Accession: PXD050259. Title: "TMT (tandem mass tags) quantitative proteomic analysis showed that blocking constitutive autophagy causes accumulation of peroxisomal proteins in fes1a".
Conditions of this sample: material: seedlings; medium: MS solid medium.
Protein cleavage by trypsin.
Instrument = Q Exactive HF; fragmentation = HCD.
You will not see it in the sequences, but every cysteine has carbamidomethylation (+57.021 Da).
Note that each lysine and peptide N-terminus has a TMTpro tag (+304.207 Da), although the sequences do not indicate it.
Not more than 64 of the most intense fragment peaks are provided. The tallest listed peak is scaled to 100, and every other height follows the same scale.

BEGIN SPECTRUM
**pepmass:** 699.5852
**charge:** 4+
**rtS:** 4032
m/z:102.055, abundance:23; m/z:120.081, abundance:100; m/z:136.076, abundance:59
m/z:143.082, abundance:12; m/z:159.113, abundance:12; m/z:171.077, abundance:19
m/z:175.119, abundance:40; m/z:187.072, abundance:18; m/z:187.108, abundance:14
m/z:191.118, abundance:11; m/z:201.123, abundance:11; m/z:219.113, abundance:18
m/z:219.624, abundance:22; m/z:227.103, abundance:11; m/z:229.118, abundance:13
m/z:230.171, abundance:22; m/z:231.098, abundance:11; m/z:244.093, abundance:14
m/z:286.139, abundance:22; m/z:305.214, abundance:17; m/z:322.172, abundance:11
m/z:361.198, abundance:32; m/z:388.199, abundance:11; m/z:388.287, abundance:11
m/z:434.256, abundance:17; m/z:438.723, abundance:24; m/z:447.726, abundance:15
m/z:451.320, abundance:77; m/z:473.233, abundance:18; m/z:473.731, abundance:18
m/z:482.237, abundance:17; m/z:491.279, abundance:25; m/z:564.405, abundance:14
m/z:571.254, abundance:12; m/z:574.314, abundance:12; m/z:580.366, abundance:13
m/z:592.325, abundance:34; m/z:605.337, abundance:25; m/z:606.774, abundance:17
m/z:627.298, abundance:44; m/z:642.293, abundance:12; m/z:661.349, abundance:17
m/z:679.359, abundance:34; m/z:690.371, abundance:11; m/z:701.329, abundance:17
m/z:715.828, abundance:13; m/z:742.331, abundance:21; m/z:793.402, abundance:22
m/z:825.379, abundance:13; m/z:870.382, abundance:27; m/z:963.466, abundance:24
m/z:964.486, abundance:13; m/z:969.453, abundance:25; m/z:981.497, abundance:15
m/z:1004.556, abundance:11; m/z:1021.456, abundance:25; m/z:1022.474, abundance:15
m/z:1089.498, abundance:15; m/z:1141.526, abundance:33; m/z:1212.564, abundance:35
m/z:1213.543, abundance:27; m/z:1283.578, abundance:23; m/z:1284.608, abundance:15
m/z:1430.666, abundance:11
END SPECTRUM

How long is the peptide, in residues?
Its length is 23 residues.

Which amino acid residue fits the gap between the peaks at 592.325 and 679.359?
The step is 87.034; serine (S) has residue mass 87.032 and matches it.

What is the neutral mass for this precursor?
M = (m/z − 1.00728) × 4 = 2794.312 Da.

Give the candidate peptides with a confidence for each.
EGTSNTSVEGVFAAGDVQDHEWR
Conf.: 99%

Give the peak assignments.
mz,ion
102.055,Imm-E
120.081,Imm-F
143.082,AA internal
159.113,SV-CO internal
175.119,y1+
187.072,EG internal
187.108,SV internal
191.118,FA-CO internal
201.123,VE-CO internal
219.113,FA internal
229.118,VE internal
244.093,QD internal
286.139,VEG internal
305.214,cleaved tag
361.198,y2+
434.256,b1+
491.279,b2+
571.254,y9++
574.314,b3-H2O+
592.325,b3+
606.774,y10++
627.298,y4+
642.293,y11++
661.349,b4-H2O+
679.359,b4+
715.828,y12++
742.331,y5+
793.402,b5+
870.382,y6+
963.466,b7-H2O+
969.453,y7+
1283.578,y11+